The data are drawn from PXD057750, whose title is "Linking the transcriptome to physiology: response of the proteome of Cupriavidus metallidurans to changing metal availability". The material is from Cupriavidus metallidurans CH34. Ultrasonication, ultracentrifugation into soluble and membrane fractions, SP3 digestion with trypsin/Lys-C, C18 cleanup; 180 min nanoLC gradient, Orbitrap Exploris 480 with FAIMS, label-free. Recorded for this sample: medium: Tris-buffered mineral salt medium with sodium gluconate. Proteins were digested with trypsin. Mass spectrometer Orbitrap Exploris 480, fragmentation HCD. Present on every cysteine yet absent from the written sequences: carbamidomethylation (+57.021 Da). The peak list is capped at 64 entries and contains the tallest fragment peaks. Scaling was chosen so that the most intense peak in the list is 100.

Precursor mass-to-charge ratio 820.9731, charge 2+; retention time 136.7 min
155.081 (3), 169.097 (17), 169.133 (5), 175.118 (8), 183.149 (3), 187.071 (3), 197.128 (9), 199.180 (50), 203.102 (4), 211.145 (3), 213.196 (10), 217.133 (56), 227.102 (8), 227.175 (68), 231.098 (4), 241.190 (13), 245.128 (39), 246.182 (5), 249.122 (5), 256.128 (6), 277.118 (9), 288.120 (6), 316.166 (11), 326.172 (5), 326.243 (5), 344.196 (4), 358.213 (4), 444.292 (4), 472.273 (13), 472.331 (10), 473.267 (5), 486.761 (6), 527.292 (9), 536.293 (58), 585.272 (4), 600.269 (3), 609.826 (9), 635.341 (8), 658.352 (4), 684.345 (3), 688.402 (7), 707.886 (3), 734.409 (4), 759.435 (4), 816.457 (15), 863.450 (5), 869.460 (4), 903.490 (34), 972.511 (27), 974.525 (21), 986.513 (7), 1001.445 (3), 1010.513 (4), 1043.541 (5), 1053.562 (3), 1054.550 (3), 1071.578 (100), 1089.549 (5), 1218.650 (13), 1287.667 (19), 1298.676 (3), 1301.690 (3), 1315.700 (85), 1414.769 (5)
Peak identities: 169.097: PA internal; 169.133: VP-CO internal; 175.118: y1+; 197.128: VP internal; 199.180: a2+; 217.133: PF-CO internal; 227.175: b2+; 245.128: PF internal; 256.128: PAS internal; 316.166: FPA internal; 326.243: b3+; 344.196: VPF internal; 527.292: y11-H2O++; 536.293: y11++; 609.826: y12++; 658.352: y13++; 688.402: y6+; 707.886: y14++; 759.435: y7+; 816.457: y8+; 903.490: y9+; 974.525: y10+; 1053.562: y11-H2O+; 1054.550: y11-NH3+; 1071.578: y11+; 1218.650: y12+; 1298.676: y13-NH3+; 1315.700: y13+; 1414.769: y14+
Shortlist:
#1 LIVPFPASGATDLLAR	very high, 99%
Modifications: none | Chemical formula: C76H125N19O21 | Monoisotopic mass: 1639.9297 Da | Precursor mass error: +1.2 ppm | Matched intensity: 75% | Cleavages seen: 10 of 15 | Protein's organism: Cupriavidus metallidurans | Precursor neutral mass: 1639.932 Da | Stretches of unproven order: T11-A15
Further peaks fit a co-eluting peptide: TEGVADDELAFEATFEVYPEVK (3+, m/z 820.39): 231.098: b2+; 246.182: y2+; 288.120: b3+; 472.273: y4+; 635.341: y5+; 734.409: y6+; 863.450: y7+; 1001.445: b10+; 1010.513: y8+